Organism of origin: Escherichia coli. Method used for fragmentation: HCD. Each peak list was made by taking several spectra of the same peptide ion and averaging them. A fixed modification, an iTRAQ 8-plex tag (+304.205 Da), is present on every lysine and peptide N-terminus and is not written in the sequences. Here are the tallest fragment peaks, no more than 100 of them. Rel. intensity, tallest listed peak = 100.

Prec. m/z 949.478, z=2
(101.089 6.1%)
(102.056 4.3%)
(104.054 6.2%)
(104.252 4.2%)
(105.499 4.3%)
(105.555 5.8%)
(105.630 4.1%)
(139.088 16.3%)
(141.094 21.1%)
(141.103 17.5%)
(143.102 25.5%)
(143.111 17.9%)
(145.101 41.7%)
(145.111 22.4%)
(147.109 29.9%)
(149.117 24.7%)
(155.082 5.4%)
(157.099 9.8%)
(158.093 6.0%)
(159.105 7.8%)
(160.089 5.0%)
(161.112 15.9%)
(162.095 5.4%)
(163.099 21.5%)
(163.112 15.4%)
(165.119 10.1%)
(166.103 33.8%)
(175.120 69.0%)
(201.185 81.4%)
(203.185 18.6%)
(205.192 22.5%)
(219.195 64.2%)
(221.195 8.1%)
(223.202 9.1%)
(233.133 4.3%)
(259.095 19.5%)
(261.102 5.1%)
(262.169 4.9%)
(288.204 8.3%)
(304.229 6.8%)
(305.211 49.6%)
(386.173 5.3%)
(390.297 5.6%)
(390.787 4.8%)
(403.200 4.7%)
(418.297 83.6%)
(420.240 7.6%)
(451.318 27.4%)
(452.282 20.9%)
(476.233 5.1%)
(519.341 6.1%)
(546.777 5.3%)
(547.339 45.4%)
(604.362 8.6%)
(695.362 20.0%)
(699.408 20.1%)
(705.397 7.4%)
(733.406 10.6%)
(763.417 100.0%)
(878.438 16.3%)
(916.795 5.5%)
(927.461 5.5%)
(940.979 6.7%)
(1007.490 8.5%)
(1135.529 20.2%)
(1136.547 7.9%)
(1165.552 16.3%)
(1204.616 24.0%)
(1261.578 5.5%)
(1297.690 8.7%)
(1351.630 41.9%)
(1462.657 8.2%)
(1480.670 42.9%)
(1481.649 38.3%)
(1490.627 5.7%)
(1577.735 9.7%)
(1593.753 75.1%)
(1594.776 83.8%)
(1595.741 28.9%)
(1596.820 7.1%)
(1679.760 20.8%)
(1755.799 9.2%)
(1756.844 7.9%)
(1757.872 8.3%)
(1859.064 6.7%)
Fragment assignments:
175.120 → y1+ +R
288.204 → y2+ +L
763.417 → y7+
878.438 → y8+ +D
1007.490 → y9+ +E
1165.552 → y11+ +SA
1351.630 → y13+ +GE
1480.670 → y14+ +E
418.297 → b1+ +L
547.339 → b2+ +E
604.362 → b3+ +G
733.406 → b4+ +E
1135.529 → b8+
158.093 → y1-NH3+
1462.657 → y14-H2O+
1261.578 → b10-H2O+
390.297 → a1+
519.341 → a2+
940.979 → parent-NH3++
102.056 → Imm-E
104.054 → Imm-M
305.211 → tag ion
1136.547 → b8+ iso1
1481.649 → y14+ iso1
ID: LEGESAEDGSVMTLR
Probability correct: 99%
Mods: only the fixed ones
Formula: C71[13C]7H132N21[15N]O30S
Theoretical neutral mass: 1896.9406 Da
Explained intensity: 37%
Cleavages seen: 9 of 14
Source protein: Uncharacterized protein YbjD (ybjD, P75828)
Position in protein: 114-128
Order taken from the database: S5-A6, G9-T13